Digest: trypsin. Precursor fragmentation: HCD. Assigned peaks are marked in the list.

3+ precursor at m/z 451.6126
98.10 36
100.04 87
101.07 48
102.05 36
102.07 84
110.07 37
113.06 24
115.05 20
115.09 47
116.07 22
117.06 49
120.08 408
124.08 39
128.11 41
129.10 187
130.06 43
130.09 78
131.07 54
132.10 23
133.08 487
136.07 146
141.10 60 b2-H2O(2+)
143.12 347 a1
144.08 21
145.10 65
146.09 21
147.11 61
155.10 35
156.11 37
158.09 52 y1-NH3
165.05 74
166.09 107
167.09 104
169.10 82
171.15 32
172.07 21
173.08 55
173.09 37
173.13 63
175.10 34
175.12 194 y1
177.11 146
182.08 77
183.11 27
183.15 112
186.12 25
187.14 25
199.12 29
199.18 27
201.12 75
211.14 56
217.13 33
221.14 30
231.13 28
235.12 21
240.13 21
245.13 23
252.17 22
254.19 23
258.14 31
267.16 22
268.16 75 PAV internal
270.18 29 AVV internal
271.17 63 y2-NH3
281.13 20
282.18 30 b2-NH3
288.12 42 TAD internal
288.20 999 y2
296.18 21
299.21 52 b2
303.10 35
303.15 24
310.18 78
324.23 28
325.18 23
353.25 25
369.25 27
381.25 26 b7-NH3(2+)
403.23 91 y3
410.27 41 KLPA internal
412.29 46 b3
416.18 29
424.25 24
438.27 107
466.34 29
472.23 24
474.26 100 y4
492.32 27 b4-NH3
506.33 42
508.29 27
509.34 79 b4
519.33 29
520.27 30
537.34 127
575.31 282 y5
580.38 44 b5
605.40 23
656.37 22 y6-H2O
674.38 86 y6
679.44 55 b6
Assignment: (+57.02)-LKLPAVVTADLR
Reliability: moderate, 75%
Alternative assignments: none found